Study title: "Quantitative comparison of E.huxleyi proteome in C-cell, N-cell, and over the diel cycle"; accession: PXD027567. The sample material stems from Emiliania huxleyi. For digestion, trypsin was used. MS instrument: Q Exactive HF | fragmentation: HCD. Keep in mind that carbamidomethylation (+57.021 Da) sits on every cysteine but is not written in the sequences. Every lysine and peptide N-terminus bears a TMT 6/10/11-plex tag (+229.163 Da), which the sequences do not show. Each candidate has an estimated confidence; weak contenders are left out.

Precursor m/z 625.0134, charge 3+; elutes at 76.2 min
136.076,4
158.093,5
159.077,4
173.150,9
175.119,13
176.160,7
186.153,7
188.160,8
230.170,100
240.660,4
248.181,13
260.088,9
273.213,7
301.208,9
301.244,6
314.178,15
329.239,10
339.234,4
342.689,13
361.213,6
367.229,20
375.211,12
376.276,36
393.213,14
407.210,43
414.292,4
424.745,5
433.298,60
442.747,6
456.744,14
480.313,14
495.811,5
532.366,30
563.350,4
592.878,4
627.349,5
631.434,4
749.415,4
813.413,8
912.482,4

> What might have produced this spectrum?
1) HLM[Oxidation]GEVASGDVVGK	high

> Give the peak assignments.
{"y1": 376.276, "y2": 433.298, "y3": 532.366, "y4": 631.434, "b1": 367.229, "b2": 480.313, "b2^2": 240.660, "b3": 627.349, "b3^2": 314.178, "b4^2": 342.689, "b5": 813.413, "b5^2": 407.210, "b6": 912.482, "b6^2": 456.744, "b3-CH4SO": 563.350, "b5-CH4SO": 749.415, "a1": 339.234, "int(AS)": 159.077, "int(SGD)": 260.088, "intact tag": 230.170}